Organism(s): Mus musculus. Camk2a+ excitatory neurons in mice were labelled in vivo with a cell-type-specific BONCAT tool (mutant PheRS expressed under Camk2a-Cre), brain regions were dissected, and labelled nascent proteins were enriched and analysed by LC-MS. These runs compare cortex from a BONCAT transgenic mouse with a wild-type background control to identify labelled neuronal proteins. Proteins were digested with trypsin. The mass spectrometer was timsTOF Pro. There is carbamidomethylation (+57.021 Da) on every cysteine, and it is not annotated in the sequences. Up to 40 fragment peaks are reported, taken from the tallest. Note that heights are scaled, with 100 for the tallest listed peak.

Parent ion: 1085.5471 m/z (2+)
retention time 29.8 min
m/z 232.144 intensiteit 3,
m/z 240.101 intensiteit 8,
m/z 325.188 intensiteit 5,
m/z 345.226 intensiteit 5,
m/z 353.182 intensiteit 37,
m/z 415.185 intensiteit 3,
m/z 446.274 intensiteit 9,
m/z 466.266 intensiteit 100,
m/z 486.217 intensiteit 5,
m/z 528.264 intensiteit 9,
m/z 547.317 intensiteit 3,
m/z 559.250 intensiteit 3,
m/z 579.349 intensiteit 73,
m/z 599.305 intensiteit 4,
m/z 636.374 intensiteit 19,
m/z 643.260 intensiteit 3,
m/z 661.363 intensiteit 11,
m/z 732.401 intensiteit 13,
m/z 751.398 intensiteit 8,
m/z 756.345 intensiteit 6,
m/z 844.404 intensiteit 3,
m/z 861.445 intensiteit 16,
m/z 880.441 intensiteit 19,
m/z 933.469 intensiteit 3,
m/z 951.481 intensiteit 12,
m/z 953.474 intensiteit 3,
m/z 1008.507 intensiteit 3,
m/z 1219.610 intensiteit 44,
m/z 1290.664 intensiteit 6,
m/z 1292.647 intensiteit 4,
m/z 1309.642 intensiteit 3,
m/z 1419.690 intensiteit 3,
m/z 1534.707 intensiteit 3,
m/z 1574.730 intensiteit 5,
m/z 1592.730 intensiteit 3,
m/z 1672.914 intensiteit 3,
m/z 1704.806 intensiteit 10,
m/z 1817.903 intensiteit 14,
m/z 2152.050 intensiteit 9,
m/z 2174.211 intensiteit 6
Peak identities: 232.144 = y2 +GR, 345.226 = y3 +I, 446.274 = y4 +T, 547.317 = y5 +T, 661.363 = y6 +N, 732.401 = y7 +A, 861.445 = y8 +E, 1008.507 = y9 +F, 1219.610 = y11 +PN, 1290.664 = y12 +A, 1419.690 = y13 +E, 1534.707 = y14 +D, 1704.806 = y16 +LG, 1817.903 = y17 +L, 240.101 = b3 +[Formyl]-PGG, 353.182 = b4 +L, 466.266 = b5 +L, 579.349 = b6 +L, 636.374 = b7 +G, 751.398 = b8 +D, 880.441 = b9 +E, 951.481 = b10 +A, 1309.642 = b13 +PNF, 844.404 = y8-NH3, 1574.730 = y15-NH3, 933.469 = b10-H2O, 325.188 = a4, 415.185 = int LGDE, 559.250 = int PNFEA
Peptide matches: {"[Formyl]-PGGLLLGDEAPNFEANTTIGR": "90%"}
Modified residues: formylation on the N-terminus; Chemical formula: C94H148N26O33; Calculated mass: 2169.0702 Da; Precursor mass error: +4.3 ppm; Matched intensity: 89%; Bond coverage: 16 of 20; Protein: Peroxiredoxin-6 (Prdx6, O08709); Protein positions: 2-22; Order not shown by the fragments: P1-G3, P11-N12, G20-R21